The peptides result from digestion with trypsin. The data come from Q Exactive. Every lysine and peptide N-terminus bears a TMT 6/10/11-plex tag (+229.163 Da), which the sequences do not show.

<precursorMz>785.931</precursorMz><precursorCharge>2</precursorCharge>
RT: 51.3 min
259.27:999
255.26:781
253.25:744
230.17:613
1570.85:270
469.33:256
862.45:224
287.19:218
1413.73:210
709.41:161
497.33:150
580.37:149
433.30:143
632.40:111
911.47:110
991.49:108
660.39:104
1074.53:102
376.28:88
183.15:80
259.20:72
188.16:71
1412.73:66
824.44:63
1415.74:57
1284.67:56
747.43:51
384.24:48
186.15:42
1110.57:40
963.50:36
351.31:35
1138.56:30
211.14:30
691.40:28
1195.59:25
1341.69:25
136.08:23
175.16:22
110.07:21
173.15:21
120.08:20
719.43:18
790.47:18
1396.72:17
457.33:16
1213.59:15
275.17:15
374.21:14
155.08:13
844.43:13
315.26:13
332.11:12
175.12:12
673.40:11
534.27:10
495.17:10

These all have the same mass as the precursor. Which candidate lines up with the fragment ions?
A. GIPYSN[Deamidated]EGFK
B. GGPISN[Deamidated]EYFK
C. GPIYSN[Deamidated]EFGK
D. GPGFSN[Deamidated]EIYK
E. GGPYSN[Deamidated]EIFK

C.

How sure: confident, 99%
Marked peaks: 230.17 -> cleaved tag, 1570.85 -> precursor, 469.33 -> a3, 862.45 -> b6, 287.19 -> b1, 709.41 -> y4, 497.33 -> b3, 580.37 -> y3, 433.30 -> y2, 632.40 -> a4, 911.47 -> y6, 991.49 -> b7, 660.39 -> b4, 1074.53 -> y7, 376.28 -> y1, 259.20 -> a1, 824.44 -> y5, 1284.67 -> y9, 747.43 -> b5, 384.24 -> b2, 1110.57 -> a8, 963.50 -> a7, 1138.56 -> b8, 691.40 -> y4-H2O, 1195.59 -> b9, 136.08 -> immonium Y, 120.08 -> immonium F, 719.43 -> a5, 374.21 -> internal-PIY, 332.11 -> internal-SN[Deamidated]E, 495.17 -> internal-YSN[Deamidated]E